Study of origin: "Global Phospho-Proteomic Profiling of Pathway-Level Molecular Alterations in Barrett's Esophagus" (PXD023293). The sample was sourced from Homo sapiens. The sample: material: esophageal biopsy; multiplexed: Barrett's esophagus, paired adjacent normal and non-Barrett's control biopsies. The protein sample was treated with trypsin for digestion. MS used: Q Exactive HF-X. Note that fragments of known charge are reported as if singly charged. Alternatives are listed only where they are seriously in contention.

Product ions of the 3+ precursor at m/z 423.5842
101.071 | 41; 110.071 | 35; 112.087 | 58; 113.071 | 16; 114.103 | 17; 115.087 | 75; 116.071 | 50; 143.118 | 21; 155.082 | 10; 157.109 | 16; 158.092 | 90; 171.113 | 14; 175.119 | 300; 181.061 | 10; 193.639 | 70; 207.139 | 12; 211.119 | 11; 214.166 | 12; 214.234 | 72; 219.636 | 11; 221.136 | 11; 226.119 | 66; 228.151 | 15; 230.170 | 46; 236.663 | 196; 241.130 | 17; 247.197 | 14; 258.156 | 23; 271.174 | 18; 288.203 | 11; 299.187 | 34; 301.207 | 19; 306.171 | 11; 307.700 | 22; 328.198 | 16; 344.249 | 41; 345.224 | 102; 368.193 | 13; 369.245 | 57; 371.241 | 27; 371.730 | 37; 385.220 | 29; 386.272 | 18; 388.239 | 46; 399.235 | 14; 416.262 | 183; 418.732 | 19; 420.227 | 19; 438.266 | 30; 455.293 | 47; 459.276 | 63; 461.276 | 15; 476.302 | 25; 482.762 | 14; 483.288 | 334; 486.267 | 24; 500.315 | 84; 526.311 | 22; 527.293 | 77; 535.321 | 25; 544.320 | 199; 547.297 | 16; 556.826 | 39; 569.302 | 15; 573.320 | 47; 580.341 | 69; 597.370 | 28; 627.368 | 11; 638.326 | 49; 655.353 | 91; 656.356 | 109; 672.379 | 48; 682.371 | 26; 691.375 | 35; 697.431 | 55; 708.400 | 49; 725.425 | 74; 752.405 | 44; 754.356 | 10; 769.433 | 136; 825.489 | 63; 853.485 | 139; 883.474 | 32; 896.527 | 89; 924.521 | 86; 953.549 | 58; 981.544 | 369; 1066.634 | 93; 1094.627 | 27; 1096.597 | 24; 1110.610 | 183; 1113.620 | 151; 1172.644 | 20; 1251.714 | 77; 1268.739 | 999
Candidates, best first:
1. (tmt)-RNPQQAGIR - 0.99
Modified residues: a TMT 6/10/11-plex tag on the N-terminus
Formula: C50[13C]4H94N19[15N]O15
Matched intensity: 69%
Bonds covered: 8 of 8
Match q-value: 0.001
From protein: Calcium-activated chloride channel regulator 2 (CLCA2, Q9UQC9)
Organism: Homo sapiens
Residues whose order the peaks leave open: none
Peak assignments: 175.119 y1, 288.203 y2, 345.224 y3, 416.262 y4, 544.320 y5, 672.379 y6, 769.433 y7, 385.220 y7++, 883.474 y8, 386.272 b1, 193.639 b1++, 500.315 b2, 597.370 b3, 299.187 b3++, 725.425 b4, 853.485 b5, 924.521 b6, 981.544 b7, 1094.627 b8, 157.109 y1-H2O, 158.092 y1-NH3, 271.174 y2-NH3, 328.198 y3-NH3, 399.235 y4-NH3, 527.293 y5-NH3, 655.353 y6-NH3, 752.405 y7-NH3, 483.288 b2-NH3, 580.341 b3-NH3, 708.400 b4-NH3, 418.732 b5-NH3++, 482.762 b7-NH3++, 697.431 a4, 825.489 a5, 896.527 a6, 953.549 a7, 1066.634 a8, 1268.739 p, 143.118 internal GI-CO, 171.113 internal GI, 226.119 internal PQ, 101.071 immonium Q, 112.087 immonium R-NH3, 230.170 whole tag